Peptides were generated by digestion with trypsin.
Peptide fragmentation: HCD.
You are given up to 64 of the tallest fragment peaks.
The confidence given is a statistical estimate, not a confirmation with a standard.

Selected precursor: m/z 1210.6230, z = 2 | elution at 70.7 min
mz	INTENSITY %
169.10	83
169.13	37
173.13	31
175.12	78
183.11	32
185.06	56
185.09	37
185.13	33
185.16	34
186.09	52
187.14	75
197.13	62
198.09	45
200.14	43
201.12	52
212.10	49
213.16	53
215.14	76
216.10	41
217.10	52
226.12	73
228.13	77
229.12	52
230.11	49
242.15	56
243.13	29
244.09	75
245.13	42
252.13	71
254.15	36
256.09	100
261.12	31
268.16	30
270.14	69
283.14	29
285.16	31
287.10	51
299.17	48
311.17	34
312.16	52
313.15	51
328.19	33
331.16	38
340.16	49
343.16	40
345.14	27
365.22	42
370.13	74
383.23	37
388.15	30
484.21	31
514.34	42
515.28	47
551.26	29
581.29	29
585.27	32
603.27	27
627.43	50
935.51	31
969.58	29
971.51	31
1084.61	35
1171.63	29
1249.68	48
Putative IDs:
#1 [Gln->pyro-Glu]-QLLNETNEFVGDKVAYALSLGR (prob. 60%)
#2 anything else (prob. 40%)
Annotated peaks:
175.12 y1
197.13 a2
1249.68 y12
581.29 b5